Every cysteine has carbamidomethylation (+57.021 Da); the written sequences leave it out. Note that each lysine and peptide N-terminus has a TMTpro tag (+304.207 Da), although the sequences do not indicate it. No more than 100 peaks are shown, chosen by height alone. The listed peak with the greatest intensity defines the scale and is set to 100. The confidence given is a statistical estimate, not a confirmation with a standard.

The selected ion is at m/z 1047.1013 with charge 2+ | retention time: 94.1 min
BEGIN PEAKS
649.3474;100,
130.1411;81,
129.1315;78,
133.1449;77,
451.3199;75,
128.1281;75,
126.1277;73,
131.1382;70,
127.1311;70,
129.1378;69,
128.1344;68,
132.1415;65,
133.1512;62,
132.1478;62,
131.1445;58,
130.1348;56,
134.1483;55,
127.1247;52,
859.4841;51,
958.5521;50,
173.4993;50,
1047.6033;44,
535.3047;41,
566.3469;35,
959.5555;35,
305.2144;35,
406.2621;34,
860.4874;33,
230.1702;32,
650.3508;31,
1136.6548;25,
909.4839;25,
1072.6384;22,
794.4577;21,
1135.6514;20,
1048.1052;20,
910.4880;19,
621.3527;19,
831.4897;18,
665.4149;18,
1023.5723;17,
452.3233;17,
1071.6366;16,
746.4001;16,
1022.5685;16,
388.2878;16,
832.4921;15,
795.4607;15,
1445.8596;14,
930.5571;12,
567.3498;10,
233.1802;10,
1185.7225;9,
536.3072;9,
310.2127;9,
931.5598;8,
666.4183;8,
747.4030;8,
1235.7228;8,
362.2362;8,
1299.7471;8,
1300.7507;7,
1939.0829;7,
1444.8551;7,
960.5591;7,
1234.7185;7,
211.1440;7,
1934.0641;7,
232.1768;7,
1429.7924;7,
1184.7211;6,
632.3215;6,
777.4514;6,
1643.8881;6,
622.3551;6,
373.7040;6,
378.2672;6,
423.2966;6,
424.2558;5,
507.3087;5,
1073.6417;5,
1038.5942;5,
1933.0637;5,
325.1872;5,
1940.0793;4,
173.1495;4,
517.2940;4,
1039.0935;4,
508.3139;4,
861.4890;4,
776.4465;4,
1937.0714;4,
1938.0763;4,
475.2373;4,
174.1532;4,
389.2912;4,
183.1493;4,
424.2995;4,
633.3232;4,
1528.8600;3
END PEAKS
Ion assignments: 451.3199 -> y1 +K, 566.3469 -> y2 +D, 665.4149 -> y3 +V, 794.4577 -> y4 +E, 909.4839 -> y5 +D, 1022.5685 -> y6 +I, 1135.6514 -> y7 +L, 1234.7185 -> y8 +V, 1444.8551 -> y10 +PL, 406.2621 -> b1 +T, 535.3047 -> b2 +E, 649.3474 -> b3 +N, 746.4001 -> b4 +P, 859.4841 -> b5 +L, 958.5521 -> b6 +V, 1071.6366 -> b7 +L, 1184.7211 -> b8 +I, 1299.7471 -> b9 +D, 776.4465 -> y4-H2O, 517.2940 -> b2-H2O, 632.3215 -> b3-NH3, 378.2672 -> a1, 507.3087 -> a2, 621.3527 -> a3, 831.4897 -> a5, 930.5571 -> a6, 1038.5942 -> prec-NH3^2, 183.1493 -> int. PL-CO, 211.1440 -> int. PL, 310.2127 -> int. PLV, 325.1872 -> int. NPL, 423.2966 -> int. PLVL, 424.2558 -> int. NPLV, 305.2144 -> tag ion, 126.1277 -> reporter ion, 127.1247 -> reporter ion, 127.1311 -> reporter ion, 128.1281 -> reporter ion, 128.1344 -> reporter ion, 129.1315 -> reporter ion, 129.1378 -> reporter ion, 130.1348 -> reporter ion, 130.1411 -> reporter ion, 131.1382 -> reporter ion, 131.1445 -> reporter ion, 132.1415 -> reporter ion, 132.1478 -> reporter ion, 133.1449 -> reporter ion, 133.1512 -> reporter ion, 134.1483 -> reporter ion, 452.3233 -> y1 iso1, 536.3072 -> b2 iso1, 567.3498 -> y2 iso1, 622.3551 -> a3 iso1, 633.3232 -> b3-NH3 iso1, 650.3508 -> b3 iso1, 666.4183 -> y3 iso1, 747.4030 -> b4 iso1, 795.4607 -> y4 iso1, 832.4921 -> a5 iso1, 860.4874 -> b5 iso1, 861.4890 -> b5 iso2, 910.4880 -> y5 iso1, 931.5598 -> a6 iso1, 959.5555 -> b6 iso1, 960.5591 -> b6 iso2, 1023.5723 -> y6 iso1, 1039.0935 -> prec-NH3^2 iso1, 1136.6548 -> y7 iso1, 1235.7228 -> y8 iso1, 1300.7507 -> b9 iso1
Candidate: TENPLVLIDEVDK
Certainty: confident, 99%
Not ruled out: none
Modified residues: only the fixed ones
Elemental formula: C81[13C]14H159N17[15N]4O30
Precursor mass error: -1.5 ppm
Intensity explained: 87%
Backbone bonds with an ion: 12 of 12
Order not shown by the fragments: none

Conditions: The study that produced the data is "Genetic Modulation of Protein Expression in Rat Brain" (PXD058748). This sample is of Rattus norvegicus origin. Recorded for this sample: material: whole brain. Protease: trypsin. These are HCD spectra acquired on Orbitrap Fusion.